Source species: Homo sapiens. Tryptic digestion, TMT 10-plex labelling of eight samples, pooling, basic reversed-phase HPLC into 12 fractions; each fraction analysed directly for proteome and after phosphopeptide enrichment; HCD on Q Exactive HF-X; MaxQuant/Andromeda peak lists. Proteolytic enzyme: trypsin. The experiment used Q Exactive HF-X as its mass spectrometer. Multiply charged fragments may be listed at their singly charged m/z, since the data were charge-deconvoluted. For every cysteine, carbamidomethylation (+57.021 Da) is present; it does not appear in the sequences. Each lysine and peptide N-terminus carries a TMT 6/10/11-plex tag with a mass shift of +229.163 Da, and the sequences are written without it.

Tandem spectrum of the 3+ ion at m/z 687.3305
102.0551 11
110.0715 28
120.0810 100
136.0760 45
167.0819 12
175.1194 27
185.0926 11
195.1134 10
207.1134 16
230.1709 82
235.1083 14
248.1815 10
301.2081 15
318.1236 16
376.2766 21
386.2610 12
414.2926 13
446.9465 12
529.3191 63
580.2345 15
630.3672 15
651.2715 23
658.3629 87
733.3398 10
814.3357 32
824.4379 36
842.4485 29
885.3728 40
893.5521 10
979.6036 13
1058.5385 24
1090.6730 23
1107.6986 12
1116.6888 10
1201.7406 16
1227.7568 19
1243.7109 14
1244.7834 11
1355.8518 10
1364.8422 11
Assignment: AIDEPSFSVAYANMCR
Est. probability: 99%
Modified residues: only the fixed ones
Elemental formula: C86[13C]4H139N22[15N]O28S2
Precursor mass error: -0.4 ppm
Intensity explained: 74%
Protein match: Eukaryotic translation initiation factor 4 gamma 3 (EIF4G3, O43432)
Measured neutral mass: 2058.970 Da
Peaks accounted for: 102.0551 (imm. E), 120.0810 (imm. F), 136.0760 (imm. Y), 167.0819 (internal-PS-H2O), 175.1194 (y1), 185.0926 (internal-PS), 207.1134 (internal-SF-CO), 230.1709 (tag ion), 235.1083 (internal-SF), 301.2081 (b1), 318.1236 (y2-NH3), 414.2926 (b2), 529.3191 (b3), 580.2345 (y4), 630.3672 (a4), 651.2715 (y5), 658.3629 (b4), 814.3357 (y6), 824.4379 (b6-H2O), 842.4485 (b6), 885.3728 (y7), 1058.5385 (b8-H2O)